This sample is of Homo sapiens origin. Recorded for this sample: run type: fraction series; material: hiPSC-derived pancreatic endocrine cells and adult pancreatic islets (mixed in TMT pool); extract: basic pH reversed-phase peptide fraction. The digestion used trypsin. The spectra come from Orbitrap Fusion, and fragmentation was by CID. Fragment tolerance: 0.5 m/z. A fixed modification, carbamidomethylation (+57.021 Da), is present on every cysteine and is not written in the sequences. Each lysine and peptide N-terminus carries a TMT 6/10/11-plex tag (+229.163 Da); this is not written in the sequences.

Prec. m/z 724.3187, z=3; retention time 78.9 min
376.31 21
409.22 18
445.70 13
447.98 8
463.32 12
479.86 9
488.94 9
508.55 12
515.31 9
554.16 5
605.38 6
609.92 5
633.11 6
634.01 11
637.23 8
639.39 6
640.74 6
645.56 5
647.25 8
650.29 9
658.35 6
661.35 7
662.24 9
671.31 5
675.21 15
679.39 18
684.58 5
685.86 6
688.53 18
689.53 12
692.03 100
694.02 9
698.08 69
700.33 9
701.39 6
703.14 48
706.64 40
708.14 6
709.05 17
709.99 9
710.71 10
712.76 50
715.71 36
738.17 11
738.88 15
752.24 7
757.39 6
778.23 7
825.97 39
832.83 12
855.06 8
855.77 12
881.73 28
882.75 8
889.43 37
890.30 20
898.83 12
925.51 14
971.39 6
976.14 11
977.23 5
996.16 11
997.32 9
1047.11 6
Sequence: AM[+15.9949]YDYSAQDEDEVSFR (strong)
Modifications: oxidation on M2
Chemical formula: C90[13C]4H136N21[15N]O35S
Mass error: -1.0 ppm
Intensity explained: 13%
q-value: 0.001
Identified fragments:
- 409.22: y3+
- 508.55: y4+
- 889.43: b5+
- 710.71: b10++
- 832.83: b12++
- 925.51: b14++
- 890.30: b5+ isotope